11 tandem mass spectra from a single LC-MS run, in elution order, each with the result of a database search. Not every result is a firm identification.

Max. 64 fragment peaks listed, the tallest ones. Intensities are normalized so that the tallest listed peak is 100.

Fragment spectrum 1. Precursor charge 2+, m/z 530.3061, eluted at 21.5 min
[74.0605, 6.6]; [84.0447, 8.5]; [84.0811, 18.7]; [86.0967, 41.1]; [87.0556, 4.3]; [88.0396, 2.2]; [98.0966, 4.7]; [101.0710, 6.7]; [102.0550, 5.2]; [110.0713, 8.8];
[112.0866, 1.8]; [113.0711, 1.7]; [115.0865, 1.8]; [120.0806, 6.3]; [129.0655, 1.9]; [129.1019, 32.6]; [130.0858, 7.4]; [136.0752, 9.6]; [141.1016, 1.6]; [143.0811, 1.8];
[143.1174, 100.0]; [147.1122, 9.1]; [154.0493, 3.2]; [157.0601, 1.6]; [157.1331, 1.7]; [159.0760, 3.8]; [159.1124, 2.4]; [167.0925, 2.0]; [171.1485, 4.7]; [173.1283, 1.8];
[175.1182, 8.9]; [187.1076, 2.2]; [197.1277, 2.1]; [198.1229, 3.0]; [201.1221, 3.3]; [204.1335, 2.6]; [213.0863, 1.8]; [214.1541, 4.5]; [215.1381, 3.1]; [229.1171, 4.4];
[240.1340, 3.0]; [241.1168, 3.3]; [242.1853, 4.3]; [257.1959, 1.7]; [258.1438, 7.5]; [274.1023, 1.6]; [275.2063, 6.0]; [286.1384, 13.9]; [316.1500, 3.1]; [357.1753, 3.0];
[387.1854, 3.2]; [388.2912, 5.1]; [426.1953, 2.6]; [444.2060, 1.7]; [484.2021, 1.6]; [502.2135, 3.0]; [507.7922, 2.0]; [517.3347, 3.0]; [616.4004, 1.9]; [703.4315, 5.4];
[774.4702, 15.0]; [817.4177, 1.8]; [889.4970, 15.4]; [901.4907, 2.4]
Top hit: (+57.02)-LDASVELKK
Estimated confidence: high, 85%
Close rivals: anything else (very low, 15%)
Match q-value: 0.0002
Precursor neutral mass: 1058.598 Da
Assignments: 147.1122 y1; 275.2063 y2; 388.2912 y3; 517.3347 y4; 616.4004 y5; 703.4315 y6; 774.4702 y7; 889.4970 y8; 286.1384 b2; 357.1753 b3; 444.2060 b4; 129.1019 y1-18; 130.0858 y1-17; 257.1959 y2-18; 426.1953 b4-18; 143.1174 a1; 258.1438 a2; 159.0760 int(AS); 159.1124 int(SV-28); 187.1076 int(SV); 201.1221 int(VE-28); 229.1171 int(VE); 242.1853 int(LK); 274.1023 int(DAS); 316.1500 int(SVE); 387.1854 int(ASVE); 84.0447 E-18 immonium; 84.0811 K-17 immonium; 86.0967 L/I immonium; 88.0396 D immonium; 102.0550 E immonium

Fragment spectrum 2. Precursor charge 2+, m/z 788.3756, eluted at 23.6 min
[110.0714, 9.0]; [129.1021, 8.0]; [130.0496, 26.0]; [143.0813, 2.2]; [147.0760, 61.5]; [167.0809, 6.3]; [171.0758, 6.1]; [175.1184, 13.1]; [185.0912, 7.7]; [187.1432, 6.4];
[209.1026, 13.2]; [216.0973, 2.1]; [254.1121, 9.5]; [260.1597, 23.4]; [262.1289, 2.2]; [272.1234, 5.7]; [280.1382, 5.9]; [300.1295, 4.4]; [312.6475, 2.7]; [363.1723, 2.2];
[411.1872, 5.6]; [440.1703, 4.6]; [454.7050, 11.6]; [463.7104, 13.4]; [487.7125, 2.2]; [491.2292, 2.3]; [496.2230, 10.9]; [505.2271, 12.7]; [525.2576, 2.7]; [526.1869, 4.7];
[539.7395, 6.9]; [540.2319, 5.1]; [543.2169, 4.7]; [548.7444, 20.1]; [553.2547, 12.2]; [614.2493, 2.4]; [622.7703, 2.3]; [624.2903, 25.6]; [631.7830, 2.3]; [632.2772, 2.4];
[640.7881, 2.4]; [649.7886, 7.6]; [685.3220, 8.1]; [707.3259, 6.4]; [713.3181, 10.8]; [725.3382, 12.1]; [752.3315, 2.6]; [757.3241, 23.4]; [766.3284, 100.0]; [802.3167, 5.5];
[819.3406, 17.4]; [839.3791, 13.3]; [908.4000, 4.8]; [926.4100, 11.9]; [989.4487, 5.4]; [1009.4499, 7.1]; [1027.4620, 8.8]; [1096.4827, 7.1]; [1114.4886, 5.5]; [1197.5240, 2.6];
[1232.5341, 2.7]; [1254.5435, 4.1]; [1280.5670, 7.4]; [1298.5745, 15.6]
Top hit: HAAC(+57.02)LATNSTSTTIQ
Estimated confidence: moderate, 75%
Close rivals: anything else (very low, 25%)
Precursor neutral mass: 1574.737 Da
Assignments: 147.0760 y1; 260.1597 y2; 209.1026 b2; 280.1382 b3; 440.1703 b4; 553.2547 b5; 624.2903 b6; 725.3382 b7; 363.1723 b7(2+); 839.3791 b8; 926.4100 b9; 463.7104 b9(2+); 1027.4620 b10; 1114.4886 b11; 130.0496 y1-17; 262.1289 b3-18; 707.3259 b7-18; 411.1872 b8-18(2+); 908.4000 b9-18; 454.7050 b9-18(2+); 1009.4499 b10-18; 505.2271 b10-18(2+); 1096.4827 b11-18; 548.7444 b11-18(2+); 1197.5240 b12-18; 1298.5745 b13-18; 649.7886 b13-18(2+); 525.2576 a5; 143.0813 int(AA); 216.0973 int(TN); 110.0714 H immonium

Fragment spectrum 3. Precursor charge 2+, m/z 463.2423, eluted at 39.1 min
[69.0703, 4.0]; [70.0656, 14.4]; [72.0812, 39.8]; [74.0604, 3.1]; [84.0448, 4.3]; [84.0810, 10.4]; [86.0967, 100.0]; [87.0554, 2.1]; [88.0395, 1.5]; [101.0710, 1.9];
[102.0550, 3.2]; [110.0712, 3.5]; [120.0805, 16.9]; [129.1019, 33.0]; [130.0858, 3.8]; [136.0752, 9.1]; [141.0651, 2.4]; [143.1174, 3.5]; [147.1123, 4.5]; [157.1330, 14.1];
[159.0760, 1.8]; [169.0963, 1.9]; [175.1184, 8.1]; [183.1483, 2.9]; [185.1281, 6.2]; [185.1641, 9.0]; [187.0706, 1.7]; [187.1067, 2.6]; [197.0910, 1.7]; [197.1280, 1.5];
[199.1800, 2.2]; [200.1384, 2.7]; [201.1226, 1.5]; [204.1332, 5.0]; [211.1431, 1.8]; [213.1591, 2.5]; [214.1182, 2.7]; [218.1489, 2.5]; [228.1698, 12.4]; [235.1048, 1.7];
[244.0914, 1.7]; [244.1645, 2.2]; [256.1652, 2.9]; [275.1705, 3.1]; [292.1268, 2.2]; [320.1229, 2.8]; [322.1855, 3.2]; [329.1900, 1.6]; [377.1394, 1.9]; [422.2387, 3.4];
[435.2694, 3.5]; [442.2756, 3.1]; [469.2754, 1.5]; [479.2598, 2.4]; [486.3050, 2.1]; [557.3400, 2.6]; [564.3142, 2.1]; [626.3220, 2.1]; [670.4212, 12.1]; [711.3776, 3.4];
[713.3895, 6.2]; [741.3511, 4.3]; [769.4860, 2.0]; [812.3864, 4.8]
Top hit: none found
Precursor neutral mass: 924.470 Da

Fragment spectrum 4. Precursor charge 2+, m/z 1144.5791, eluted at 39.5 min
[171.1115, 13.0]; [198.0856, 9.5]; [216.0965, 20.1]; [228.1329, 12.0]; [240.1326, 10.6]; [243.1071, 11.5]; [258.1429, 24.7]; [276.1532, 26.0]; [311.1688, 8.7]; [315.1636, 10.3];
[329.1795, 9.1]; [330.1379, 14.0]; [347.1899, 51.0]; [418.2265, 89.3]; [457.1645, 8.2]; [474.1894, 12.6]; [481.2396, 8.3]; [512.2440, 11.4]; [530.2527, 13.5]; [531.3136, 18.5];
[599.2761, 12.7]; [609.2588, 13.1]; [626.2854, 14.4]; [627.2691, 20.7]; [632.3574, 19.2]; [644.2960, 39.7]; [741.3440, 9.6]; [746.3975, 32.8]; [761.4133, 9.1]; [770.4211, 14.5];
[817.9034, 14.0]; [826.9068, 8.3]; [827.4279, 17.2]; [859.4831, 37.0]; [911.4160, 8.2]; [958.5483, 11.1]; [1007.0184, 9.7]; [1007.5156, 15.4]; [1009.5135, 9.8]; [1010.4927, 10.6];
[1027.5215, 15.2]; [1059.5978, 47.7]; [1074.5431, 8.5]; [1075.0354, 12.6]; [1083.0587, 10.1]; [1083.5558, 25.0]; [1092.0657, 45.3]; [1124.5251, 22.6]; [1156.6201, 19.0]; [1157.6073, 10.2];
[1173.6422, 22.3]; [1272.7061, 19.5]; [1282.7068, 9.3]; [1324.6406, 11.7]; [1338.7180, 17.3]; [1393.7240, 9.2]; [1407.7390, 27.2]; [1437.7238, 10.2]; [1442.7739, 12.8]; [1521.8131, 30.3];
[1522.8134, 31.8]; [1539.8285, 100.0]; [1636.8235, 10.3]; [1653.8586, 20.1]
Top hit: no reliable match
Precursor neutral mass: 2287.144 Da

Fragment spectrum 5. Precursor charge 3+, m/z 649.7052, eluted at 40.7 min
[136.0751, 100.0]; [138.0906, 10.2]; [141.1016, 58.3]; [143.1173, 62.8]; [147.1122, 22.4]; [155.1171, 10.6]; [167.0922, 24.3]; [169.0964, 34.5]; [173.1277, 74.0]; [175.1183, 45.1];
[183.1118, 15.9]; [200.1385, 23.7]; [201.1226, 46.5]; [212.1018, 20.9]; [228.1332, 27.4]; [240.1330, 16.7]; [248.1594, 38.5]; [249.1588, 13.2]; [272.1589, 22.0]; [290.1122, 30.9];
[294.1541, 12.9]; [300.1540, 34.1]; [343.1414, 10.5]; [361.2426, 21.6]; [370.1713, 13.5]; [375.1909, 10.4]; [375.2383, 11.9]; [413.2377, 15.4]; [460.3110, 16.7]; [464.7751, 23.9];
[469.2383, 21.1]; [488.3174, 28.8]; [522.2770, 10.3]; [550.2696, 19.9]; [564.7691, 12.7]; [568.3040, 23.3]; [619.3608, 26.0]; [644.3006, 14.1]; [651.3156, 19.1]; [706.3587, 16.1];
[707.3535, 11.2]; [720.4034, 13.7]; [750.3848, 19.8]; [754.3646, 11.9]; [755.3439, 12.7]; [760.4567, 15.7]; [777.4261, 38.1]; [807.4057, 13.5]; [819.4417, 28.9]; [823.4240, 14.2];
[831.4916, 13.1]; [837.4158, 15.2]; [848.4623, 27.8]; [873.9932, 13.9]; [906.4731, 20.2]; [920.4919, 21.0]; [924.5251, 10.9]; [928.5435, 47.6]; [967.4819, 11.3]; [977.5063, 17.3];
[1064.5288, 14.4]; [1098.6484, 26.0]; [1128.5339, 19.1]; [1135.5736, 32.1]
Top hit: VTGAQVH(+57.02)VGIPASNVVITK
Estimated confidence: moderate, 70%
Close rivals: anything else (very low, 30%)
Precursor neutral mass: 1946.094 Da
Assignments: 147.1122 y1; 248.1594 y2; 361.2426 y3; 460.3110 y4; 760.4567 y7; 831.4916 y8; 928.5435 y9; 464.7751 y9(2+); 1098.6484 y11; 873.9932 y17(2+); 924.5251 y18(2+); 201.1226 b2; 750.3848 b7; 906.4731 b9; 183.1118 b2-18; 240.1330 b3-18; 173.1277 a2; 370.1713 int(PASN); 469.2383 int(PASNV); 568.3040 int(PASNVV)

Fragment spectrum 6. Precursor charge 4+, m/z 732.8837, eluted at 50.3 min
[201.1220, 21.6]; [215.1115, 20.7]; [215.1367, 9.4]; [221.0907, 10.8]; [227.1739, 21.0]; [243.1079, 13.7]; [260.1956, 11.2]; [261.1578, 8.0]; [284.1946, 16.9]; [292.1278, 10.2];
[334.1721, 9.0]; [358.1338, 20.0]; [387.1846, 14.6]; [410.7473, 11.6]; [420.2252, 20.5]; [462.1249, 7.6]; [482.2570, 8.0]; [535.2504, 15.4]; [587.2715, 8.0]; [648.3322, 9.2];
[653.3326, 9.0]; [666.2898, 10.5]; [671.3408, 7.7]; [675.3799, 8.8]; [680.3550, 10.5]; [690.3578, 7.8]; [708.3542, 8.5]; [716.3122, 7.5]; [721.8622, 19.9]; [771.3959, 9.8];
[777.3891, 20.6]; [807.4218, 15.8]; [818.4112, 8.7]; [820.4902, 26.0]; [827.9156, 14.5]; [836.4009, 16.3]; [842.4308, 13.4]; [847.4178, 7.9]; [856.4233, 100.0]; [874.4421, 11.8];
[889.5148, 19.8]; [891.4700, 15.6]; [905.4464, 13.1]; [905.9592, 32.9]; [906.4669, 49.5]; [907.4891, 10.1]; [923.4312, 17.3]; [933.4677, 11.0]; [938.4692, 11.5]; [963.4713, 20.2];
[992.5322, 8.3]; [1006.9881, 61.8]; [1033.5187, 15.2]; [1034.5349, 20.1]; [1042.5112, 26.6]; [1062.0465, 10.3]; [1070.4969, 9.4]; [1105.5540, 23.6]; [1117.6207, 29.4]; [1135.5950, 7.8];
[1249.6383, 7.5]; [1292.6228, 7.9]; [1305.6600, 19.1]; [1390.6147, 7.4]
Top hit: ILGYASLSGPGEVHIQPSEGDPIKYTAK as its M+1 isotope
Estimated confidence: high, 90%
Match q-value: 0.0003
Precursor neutral mass: 2927.506 Da (M+1 peak)
Assignments: 482.2570 y4; 820.4902 y7; 410.7473 y7(2+); 992.5322 y9; 1305.6600 y12; 653.3326 y12(2+); 842.4308 y15(2+); 1033.5187 y19(2+); 708.3542 y20(3+); 1105.5540 y21(2+); 227.1739 b2; 284.1946 b3; 201.1220 y2-17; 292.1278 int(GYA); 334.1721 int(LGY)

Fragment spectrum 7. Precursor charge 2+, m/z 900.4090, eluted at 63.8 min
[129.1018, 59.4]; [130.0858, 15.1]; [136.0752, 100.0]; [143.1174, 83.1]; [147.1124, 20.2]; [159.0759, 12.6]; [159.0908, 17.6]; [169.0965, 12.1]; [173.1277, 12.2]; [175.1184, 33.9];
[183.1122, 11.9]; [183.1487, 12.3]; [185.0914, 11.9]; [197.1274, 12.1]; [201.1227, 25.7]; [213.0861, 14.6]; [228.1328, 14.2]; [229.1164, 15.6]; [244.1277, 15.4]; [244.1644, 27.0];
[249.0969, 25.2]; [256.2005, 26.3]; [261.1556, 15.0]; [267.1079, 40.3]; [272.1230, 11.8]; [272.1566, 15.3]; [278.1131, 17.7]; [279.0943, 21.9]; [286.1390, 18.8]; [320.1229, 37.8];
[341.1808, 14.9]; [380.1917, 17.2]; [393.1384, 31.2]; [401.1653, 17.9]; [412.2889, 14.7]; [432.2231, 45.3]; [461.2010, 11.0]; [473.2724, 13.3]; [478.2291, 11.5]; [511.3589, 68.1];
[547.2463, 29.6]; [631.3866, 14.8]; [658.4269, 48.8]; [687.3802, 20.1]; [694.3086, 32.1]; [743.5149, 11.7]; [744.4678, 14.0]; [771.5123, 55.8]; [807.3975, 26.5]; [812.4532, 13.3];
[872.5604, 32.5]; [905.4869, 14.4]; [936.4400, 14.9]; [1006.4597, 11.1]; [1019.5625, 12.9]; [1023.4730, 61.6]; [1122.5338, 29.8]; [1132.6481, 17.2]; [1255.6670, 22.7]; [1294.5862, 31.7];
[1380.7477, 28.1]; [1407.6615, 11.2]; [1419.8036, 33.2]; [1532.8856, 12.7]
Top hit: GGYDLD(+57.02)VSELFDGNNK
Estimated confidence: high, 90%
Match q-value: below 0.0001
Precursor neutral mass: 1798.803 Da
Assignments: 147.1124 y1; 261.1556 y2; 432.2231 y4; 547.2463 y5; 694.3086 y6; 807.3975 y7; 936.4400 y8; 1023.4730 y9; 1122.5338 y10; 1294.5862 y11; 1407.6615 y12; 278.1131 b3; 393.1384 b4; 129.1018 y1-18; 130.0858 y1-17; 244.1277 y2-17; 320.1229 int(FDG); 401.1653 int(DLD(+57.02)); 136.0752 Y immonium

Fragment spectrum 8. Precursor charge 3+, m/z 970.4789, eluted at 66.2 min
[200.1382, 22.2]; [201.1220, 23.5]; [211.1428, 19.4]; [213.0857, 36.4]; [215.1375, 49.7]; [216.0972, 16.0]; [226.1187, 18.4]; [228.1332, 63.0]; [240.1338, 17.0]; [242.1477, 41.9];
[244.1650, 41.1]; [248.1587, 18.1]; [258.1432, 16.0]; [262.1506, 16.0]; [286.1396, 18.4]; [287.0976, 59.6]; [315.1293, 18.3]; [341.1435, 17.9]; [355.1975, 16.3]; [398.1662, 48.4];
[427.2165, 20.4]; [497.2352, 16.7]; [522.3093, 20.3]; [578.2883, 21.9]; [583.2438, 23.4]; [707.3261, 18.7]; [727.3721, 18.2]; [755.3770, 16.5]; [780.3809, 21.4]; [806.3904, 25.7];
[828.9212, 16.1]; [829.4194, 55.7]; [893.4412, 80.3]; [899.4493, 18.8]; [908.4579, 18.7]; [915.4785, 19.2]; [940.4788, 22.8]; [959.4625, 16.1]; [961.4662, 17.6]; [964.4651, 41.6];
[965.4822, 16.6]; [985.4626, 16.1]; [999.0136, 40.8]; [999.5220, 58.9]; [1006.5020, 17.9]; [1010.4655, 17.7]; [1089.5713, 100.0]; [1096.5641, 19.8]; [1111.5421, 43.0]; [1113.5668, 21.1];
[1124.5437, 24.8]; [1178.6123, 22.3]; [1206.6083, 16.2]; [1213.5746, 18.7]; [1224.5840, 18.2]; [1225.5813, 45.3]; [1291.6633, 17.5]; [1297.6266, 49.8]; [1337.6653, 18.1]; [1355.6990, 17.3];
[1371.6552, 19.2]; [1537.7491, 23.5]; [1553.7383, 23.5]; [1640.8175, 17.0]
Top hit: ELPKEIHDDFFPDLTFASVESTSQR as its M+1 isotope
Estimated confidence: high, 90%
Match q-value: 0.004
Precursor neutral mass: 2908.415 Da (M+1 peak)
Assignments: 578.2883 y5; 707.3261 y6; 806.3904 y7; 893.4412 y8; 964.4651 y9; 1111.5421 y10; 1537.7491 y14; 1224.5840 b10; 1371.6552 b11; 899.4493 b15(2+); 215.1375 a2; 240.1338 int(ASV-18); 258.1432 int(ASV); 355.1975 int(PKE); 427.2165 int(PDLT); 1225.5813 b10 iso1

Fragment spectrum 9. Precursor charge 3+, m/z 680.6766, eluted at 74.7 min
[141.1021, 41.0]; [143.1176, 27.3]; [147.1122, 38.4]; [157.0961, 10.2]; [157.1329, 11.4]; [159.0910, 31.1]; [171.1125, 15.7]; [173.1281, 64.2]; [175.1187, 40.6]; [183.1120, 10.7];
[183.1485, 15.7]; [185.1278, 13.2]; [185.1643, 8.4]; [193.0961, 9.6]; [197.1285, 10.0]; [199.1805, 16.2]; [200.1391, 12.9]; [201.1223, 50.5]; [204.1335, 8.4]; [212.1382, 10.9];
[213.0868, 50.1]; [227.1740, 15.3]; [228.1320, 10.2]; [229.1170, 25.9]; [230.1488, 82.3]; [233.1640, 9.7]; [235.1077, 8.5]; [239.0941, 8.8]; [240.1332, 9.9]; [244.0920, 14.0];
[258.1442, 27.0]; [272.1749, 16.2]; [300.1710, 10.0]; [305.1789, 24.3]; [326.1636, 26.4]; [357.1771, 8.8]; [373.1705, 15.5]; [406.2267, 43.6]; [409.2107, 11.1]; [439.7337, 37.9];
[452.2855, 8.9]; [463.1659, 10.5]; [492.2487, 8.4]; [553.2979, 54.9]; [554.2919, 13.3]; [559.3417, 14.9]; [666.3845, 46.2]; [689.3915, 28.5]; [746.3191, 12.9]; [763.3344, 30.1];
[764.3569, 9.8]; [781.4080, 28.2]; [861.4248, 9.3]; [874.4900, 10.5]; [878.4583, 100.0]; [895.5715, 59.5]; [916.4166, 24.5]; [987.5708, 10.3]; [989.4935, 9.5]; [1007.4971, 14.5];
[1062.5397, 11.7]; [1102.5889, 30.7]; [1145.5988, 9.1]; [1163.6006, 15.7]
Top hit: LWGYENLGVEPDIFTSAK as its M+1 isotope
Estimated confidence: very high, 99%
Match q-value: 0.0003
Precursor neutral mass: 2039.008 Da (M+1 peak)
Assignments: 147.1122 y1; 305.1789 y3; 406.2267 y4; 553.2979 y5; 666.3845 y6; 781.4080 y7; 878.4583 y8; 439.7337 y8(2+); 1007.4971 y9; 1163.6006 y11; 300.1710 b2; 763.3344 b6; 200.1391 y2-18; 201.1223 y2-17; 861.4248 y8-17; 989.4935 y9-18; 1145.5988 y11-18; 746.3191 b6-17; 916.4166 b8-17; 272.1749 a2; 143.1176 int(LG-28); 157.0961 int(GV); 171.1125 int(LG); 213.0868 int(PD); 228.1320 int(NL); 229.1170 int(VE); 244.0920 int(EN); 357.1771 int(ENL); 159.0910 W immonium

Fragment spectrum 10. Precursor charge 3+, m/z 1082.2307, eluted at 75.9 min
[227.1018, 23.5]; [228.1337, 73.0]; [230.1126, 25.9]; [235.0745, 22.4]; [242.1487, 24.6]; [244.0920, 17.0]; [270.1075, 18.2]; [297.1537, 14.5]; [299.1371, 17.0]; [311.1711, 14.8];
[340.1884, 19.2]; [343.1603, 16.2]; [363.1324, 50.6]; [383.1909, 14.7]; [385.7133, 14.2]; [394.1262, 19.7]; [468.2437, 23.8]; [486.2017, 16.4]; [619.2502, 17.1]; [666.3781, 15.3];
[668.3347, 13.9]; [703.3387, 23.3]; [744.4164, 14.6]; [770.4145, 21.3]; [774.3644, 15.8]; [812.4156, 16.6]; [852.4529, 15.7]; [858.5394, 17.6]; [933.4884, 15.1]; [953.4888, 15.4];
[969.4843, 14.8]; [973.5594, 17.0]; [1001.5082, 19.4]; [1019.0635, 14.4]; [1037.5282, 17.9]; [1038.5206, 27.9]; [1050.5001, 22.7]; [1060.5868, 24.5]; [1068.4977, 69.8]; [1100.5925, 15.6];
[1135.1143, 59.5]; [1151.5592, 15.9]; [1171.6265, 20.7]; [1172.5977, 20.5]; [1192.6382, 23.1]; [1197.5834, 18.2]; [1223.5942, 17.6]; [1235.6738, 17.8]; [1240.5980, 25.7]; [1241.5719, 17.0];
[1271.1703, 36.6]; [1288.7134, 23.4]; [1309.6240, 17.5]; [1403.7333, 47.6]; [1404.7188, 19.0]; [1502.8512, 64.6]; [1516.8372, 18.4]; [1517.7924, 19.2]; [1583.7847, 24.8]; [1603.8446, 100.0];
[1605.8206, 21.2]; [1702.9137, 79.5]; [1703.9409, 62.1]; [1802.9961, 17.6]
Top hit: NISM(+15.99)QIASNPEIQVVSLDDISDLTKIEVR as its M+1 isotope
Estimated confidence: high, 90%
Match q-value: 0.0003
Precursor neutral mass: 3243.670 Da (M+1 peak)
Assignments: 858.5394 y7; 973.5594 y8; 1060.5868 y9; 1288.7134 y11; 1403.7333 y12; 1516.8372 y13; 1603.8446 y14; 1702.9137 y15; 1135.1143 y20(2+); 1271.1703 y23(2+); 228.1337 b2; 703.3387 b6; 297.1537 b3-18; 340.1884 int(PEI); 363.1324 int(SM(+15.99)Q); 468.2437 int(PEIQ); 666.3781 int(PEIQVV)

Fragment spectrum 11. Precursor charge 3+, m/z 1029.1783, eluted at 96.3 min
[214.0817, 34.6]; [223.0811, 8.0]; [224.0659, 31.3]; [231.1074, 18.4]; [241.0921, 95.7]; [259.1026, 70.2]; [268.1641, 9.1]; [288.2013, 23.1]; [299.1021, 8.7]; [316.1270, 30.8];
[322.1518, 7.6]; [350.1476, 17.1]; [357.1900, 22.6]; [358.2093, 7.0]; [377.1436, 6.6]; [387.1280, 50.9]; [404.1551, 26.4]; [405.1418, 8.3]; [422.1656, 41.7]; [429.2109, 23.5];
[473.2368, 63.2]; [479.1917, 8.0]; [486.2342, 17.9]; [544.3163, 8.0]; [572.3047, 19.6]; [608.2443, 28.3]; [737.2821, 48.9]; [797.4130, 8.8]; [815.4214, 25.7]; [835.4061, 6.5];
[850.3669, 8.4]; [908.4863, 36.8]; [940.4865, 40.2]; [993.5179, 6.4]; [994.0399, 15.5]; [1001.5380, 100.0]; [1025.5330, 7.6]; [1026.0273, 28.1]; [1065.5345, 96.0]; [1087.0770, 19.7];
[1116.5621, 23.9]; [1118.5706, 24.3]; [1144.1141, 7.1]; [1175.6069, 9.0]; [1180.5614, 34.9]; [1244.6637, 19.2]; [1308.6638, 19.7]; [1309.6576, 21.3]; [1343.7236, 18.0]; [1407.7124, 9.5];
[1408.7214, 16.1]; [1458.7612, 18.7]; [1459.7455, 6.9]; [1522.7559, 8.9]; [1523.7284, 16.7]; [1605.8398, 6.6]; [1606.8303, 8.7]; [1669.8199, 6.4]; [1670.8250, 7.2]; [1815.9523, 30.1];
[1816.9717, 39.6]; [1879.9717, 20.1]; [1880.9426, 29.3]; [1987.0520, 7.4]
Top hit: (+57.02)-NSYWELWGLPLFDVKDPASVM(+15.99)FELR
Estimated confidence: moderate, 70%
Close rivals: anything else (very low, 30%)
Precursor neutral mass: 3084.513 Da
Assignments: 288.2013 y2; 1065.5345 y9; 1180.5614 y10; 1308.6638 y11; 1407.7124 y12; 1522.7559 y13; 1669.8199 y14; 835.4061 y14(2+); 1879.9717 y16; 940.4865 y16(2+); 1025.5330 y18(2+); 1118.5706 y19(2+); 259.1026 b2; 422.1656 b3; 608.2443 b4; 737.2821 b5; 850.3669 b6; 1001.5380 y9-64; 1116.5621 y10-64; 1244.6637 y11-64; 1343.7236 y12-64; 1458.7612 y13-64; 1815.9523 y16-64; 908.4863 y16-64(2+); 241.0921 b2-18; 404.1551 b3-18; 405.1418 b3-17; 231.1074 a2; 268.1641 int(GLP); 316.1270 int(WE); 322.1518 int(YW-28); 350.1476 int(YW); 357.1900 int(LWG); 358.2093 int(PLF); 429.2109 int(WEL); 473.2368 int(PLFD); 479.1917 int(YWE); 486.2342 int(ELWG); 572.3047 int(PLFDV); 1309.6576 y11 iso1; 1408.7214 y12 iso1; 1670.8250 y14 iso1

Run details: Taxon: Phaeodactylum tricornutum. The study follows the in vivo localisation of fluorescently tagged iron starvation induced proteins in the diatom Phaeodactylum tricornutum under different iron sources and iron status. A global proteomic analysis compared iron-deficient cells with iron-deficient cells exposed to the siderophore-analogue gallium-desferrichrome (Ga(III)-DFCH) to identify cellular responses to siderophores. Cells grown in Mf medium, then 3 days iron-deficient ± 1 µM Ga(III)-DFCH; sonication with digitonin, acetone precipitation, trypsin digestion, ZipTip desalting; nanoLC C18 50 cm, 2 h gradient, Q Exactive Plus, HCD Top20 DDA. Sample details: material: cells. The peptides result from digestion with trypsin. The instrument was Q Exactive Plus.